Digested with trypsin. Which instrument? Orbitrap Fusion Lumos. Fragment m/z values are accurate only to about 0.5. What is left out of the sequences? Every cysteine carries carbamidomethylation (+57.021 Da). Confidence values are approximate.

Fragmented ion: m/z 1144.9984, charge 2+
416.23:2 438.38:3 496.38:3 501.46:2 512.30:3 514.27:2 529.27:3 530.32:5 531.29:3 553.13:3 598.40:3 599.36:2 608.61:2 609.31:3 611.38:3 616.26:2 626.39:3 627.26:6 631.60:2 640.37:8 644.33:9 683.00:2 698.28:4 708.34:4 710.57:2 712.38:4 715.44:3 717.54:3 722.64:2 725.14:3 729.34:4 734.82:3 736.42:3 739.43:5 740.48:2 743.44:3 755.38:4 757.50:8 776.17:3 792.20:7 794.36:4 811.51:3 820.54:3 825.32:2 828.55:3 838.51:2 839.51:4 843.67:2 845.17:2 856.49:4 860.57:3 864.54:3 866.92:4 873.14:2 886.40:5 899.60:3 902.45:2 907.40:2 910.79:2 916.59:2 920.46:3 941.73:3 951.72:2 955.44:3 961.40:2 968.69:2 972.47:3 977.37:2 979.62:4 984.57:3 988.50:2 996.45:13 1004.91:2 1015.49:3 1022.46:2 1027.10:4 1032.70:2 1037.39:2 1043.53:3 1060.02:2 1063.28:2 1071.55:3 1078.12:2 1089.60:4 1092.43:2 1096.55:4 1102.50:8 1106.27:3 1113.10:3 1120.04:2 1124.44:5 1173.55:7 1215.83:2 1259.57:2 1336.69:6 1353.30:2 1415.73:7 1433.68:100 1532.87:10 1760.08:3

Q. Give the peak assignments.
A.
y4	438.38
y6	640.37
y7	755.38
y8	886.40
y9	1015.49
y10	1102.50
y11	1173.55
y12	1336.69
y13	1433.68
y14	1532.87
b5	530.32
b6	644.33
b7	757.50
b8	856.49
y13-H2O	1415.73
b5-H2O	512.30
b6-H2O	626.39
b6-NH3	627.26
b7-H2O	739.43
b8-H2O	838.51
b8-NH3	839.51
a6	616.26
a7	729.34
a8	828.55

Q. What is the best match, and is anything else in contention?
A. LDDGENLVPYASEMDSDGAYK
Confidence in the match: near certain

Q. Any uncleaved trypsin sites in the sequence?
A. None.

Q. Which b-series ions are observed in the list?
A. b5, b6, b7 and b8.

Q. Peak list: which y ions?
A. y4, y6, y7, y8, y9, y10, y11, y12, y13 and y14.